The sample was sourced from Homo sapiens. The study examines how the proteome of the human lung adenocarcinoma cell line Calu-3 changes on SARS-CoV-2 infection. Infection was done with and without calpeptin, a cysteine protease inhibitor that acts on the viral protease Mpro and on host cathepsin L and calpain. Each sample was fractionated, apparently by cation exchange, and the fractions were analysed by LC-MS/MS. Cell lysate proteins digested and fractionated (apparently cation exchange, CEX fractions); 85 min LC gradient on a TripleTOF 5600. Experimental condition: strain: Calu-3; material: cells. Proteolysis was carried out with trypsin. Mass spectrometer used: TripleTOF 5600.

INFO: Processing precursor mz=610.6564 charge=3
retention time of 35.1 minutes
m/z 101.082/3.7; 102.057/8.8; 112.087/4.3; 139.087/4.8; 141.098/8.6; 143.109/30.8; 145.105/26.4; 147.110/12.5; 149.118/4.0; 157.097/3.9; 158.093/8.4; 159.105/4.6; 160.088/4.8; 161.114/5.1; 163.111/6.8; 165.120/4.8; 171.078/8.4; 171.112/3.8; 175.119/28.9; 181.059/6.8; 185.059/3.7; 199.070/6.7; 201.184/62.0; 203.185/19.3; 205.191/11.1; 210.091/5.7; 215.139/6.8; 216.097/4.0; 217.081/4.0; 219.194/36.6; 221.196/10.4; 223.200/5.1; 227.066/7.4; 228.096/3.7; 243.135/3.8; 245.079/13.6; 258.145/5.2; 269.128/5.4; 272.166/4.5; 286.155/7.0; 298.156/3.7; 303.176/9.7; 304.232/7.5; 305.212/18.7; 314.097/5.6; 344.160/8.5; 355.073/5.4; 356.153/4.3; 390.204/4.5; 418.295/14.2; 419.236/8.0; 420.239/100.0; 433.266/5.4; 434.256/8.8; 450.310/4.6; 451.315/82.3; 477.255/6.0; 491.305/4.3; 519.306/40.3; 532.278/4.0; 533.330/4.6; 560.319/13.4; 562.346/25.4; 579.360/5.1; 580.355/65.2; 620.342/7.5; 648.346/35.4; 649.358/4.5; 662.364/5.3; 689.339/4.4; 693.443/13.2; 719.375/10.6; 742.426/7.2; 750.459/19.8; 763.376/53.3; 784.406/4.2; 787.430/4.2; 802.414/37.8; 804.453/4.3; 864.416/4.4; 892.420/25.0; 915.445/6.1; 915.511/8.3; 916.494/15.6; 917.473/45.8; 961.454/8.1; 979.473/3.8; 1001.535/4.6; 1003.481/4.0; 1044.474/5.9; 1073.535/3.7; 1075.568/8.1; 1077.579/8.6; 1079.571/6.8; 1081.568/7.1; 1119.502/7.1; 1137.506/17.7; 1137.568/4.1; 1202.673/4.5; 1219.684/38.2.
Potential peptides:
#1 (itraq8)-DVEDESTGLEK(itraq8) (high, 99%)
Modified residues: an iTRAQ 8-plex tag on the N-terminus and an iTRAQ 8-plex tag on K11; Molecular formula: C63[13C]14H128N18[15N]2O30; Calculated mass: 1828.9516 Da; Share of listed intensity explained: 40%; Bond coverage: 9 of 10; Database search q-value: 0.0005; Neutral mass: 1828.947 Da
Fragment annotation:
| m/z | ion |
|---|---|
| 305.212 | cleaved tag |
| 420.239 | b1 |
| 451.315 | y1 |
| 491.305 | a2 |
| 519.306 | b2 |
| 562.346 | y2-H2O |
| 580.355 | y2 |
| 620.342 | a3 |
| 648.346 | b3 |
| 693.443 | y3 |
| 750.459 | y4 |
| 763.376 | b4 |
| 864.416 | a5 |
| 892.420 | b5 |
| 961.454 | b6-H2O |
| 1119.502 | b8-H2O |
| 1137.506 | b8 |